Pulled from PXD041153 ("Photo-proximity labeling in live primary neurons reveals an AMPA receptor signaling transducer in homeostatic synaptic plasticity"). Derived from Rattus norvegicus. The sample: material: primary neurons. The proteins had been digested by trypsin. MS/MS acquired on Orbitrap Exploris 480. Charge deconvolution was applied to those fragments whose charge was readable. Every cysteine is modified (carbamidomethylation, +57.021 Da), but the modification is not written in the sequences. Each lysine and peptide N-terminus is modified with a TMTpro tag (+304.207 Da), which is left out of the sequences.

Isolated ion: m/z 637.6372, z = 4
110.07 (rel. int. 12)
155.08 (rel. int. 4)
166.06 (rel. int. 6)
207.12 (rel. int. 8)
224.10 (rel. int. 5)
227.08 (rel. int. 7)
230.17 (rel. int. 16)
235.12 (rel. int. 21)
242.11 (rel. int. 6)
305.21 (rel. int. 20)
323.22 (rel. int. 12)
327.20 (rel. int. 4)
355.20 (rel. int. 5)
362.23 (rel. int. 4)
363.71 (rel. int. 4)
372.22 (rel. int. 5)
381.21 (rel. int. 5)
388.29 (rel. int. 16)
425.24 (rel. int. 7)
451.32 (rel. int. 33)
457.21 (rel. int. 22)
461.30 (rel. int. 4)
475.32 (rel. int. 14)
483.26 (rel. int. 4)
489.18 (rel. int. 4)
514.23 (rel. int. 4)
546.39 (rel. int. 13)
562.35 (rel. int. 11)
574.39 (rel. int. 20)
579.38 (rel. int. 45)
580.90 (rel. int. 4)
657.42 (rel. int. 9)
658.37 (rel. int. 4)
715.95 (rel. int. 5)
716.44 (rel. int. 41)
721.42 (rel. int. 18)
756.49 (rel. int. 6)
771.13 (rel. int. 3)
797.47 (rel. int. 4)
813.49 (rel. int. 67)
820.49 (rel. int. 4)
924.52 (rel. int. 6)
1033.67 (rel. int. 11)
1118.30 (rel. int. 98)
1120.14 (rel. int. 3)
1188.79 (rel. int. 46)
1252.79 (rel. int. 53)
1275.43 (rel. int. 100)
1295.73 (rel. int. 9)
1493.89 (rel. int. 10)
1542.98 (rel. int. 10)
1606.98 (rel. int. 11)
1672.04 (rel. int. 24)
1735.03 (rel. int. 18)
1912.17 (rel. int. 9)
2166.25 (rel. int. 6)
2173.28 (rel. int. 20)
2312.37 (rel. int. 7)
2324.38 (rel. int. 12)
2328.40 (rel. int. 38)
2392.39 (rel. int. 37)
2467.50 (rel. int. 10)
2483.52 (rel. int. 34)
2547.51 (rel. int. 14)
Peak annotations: 110.07 -> imm. H | 224.10 -> int PGS-H2O | 242.11 -> int PGS | 305.21 -> cleaved tag | 355.20 -> int PGSI | 362.23 -> b1 | 451.32 -> y1 | 475.32 -> b2 | 483.26 -> int PGSIQ | 546.39 -> a3 | 562.35 -> y2-NH3 | 574.39 -> b3 | 579.38 -> y2 | 657.42 -> b4-CH4SO | 716.44 -> y3 | 721.42 -> b4 | 756.49 -> b5-CH4SO | 813.49 -> y4 | 820.49 -> b5 | 924.52 -> y5-NH3 | 1188.79 -> b6-CH4SO | 1252.79 -> b6 | 1295.73 -> y9 | 1493.89 -> b9 | 1542.98 -> b10-CH4SO | 1606.98 -> b10 | 1735.03 -> b11 | 2547.51 -> prec
Match: GLVM(+15.99)VKPGSIQPHQK
P(correct): 0.99
Mods: oxidation on M4
Share of listed intensity explained: 47%
Backbone bonds with an ion: 12 of 14
Taxon: Rattus norvegicus
Measured neutral mass: 2546.520 Da